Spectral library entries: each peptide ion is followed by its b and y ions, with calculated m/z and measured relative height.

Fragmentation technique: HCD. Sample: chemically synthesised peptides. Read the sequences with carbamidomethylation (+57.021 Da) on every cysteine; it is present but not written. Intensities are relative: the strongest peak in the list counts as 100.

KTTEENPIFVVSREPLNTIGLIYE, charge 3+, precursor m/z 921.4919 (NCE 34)
  148.060=19 y1
  230.150=3 b2
  311.124=100 y2
  352.167=2 b6^2
  400.693=7 b7^2
  424.208=8 y3
  457.235=5 b8^2
  460.240=2 b4
  530.769=7 b9^2
  580.303=6 b10^2
  589.283=7 b5
  703.326=26 b6
  709.388=3 y12^2
  751.404=6 b13^2
  815.925=20 b14^2
  913.463=18 b8
  920.994=12 b16^2
  922.488=11 y8
  978.015=16 b17^2
  1028.539=29 b18^2
  1060.531=8 b9
  1085.081=9 b19^2
  1113.592=46 b20^2
  1159.599=6 b10
  1170.134=26 b21^2
  1226.676=7 b22^2

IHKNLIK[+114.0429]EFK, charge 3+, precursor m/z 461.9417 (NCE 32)
  147.113=23 y1
  247.148=2 b4^2
  251.150=33 b2
  294.181=46 y2
  303.690=9 b5^2
  360.232=4 b6^2
  379.245=6 b3
  389.727=2 y5^2
  423.224=15 y3
  481.301=2 b7^2
  493.288=20 b4
  545.822=2 b8^2
  567.338=21 y8^2
  606.372=32 b5
  635.867=53 y9^2
  665.362=100 y4
  719.456=7 b6
  778.446=19 y5
  891.530=10 y6
  1005.573=21 y7
  1133.668=4 y8

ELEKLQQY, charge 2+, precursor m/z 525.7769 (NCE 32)
  182.081=100 y1
  310.140=22 y2
  340.192=3 y5^2
  372.177=5 b3
  438.198=5 y3
  500.271=2 b4
  551.282=2 y4
  613.356=12 b5
  679.377=27 y5
  741.414=17 b6
  869.473=7 b7
  921.504=5 y7